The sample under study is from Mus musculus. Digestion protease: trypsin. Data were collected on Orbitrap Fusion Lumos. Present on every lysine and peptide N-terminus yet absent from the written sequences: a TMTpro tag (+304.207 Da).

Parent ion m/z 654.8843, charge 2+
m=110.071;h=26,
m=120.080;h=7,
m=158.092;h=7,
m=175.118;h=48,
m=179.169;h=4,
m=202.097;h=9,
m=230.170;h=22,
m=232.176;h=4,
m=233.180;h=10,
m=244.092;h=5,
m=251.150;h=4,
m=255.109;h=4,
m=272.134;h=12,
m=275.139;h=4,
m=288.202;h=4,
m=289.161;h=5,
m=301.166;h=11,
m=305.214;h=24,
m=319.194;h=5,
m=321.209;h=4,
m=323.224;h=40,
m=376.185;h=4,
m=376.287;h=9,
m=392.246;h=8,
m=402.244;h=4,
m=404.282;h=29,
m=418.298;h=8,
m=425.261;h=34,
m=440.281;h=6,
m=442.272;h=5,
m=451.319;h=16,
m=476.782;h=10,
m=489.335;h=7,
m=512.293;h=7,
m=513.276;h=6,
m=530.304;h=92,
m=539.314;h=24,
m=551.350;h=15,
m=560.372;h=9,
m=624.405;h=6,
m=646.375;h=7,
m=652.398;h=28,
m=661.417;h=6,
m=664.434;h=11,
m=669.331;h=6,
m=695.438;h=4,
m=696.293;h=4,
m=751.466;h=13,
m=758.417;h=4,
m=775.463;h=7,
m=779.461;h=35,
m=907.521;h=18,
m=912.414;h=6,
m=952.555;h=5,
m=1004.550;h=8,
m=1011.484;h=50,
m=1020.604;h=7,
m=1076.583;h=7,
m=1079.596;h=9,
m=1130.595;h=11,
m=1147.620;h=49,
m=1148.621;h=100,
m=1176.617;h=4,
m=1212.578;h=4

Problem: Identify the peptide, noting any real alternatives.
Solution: VFLDQINR
Certainty: 99%

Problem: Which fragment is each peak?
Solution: Imm-F (120.08), y1-NH3 (158.09), y1 (175.12), y2-NH3 (272.13), y2 (289.16), cleaved tag (305.21), internal FLD (376.19), a1 (376.29), y3 (402.24), b1 (404.28), y4-H2O (512.29), y4-NH3 (513.28), y4 (530.30), b2 (551.35), parent-NH3++ (646.38), b3 (664.43), a4 (751.47), y6 (758.42), b4 (779.46), b5 (907.52), b6 (1020.60)

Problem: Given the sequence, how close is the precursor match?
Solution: +1.4 ppm, based on a calculated m/z of 654.8834.

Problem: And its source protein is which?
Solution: Protein O-glucosyltransferase 1 (Poglut1, Q8BYB9), residues 34 to 41.